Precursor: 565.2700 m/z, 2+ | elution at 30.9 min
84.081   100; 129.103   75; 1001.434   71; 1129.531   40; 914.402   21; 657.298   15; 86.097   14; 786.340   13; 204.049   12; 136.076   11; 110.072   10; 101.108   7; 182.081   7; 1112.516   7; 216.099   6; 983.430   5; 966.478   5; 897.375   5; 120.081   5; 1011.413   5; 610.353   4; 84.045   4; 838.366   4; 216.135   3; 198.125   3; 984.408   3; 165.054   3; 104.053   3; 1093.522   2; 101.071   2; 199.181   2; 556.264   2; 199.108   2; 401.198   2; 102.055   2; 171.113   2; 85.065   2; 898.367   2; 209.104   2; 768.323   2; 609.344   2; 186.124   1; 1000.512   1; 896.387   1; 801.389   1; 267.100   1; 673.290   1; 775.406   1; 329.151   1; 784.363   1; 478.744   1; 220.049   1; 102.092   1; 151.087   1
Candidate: KSQEGRDFY
Estimated confidence: 99%
Alternatives: none found
PTMs: none
Calculated monoisotopic mass: 1128.5200 Da
Precursor error: +4.8 ppm
Matched intensity: 66%
Cleavages seen: 6 of 8
Protein match: Tyrosine-protein phosphatase non-receptor type 23 (PTPN23, Q9H3S7)
Organism: Homo sapiens
Order not shown by the fragments: G5-D7
Peaks accounted for:
y1	182.081
y2	329.151
y5	657.298
y6	786.340
y7	914.402
y8	1001.434
b2	216.135
b7	801.389
b7^2	401.198
y7-H2O	896.387
y7-NH3	897.375
y8-H2O	983.430
y8-NH3	984.408
b2-H2O	198.125
b2-NH3	199.108
b7-NH3	784.363
a1	101.108
prec-H2O^2	556.264
prec	1129.531
imm E-H2O	84.045
imm K-NH3	84.081
imm Q	101.071
imm E	102.055
imm F	120.081
imm Y	136.076

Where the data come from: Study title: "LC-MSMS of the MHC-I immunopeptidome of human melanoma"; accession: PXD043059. The sample comes from Homo sapiens. Sample details: extract: MHC class I immunoprecipitated peptides. Keep in mind that nobody digested this sample with a protease before measuring it. Instrument | orbitrap.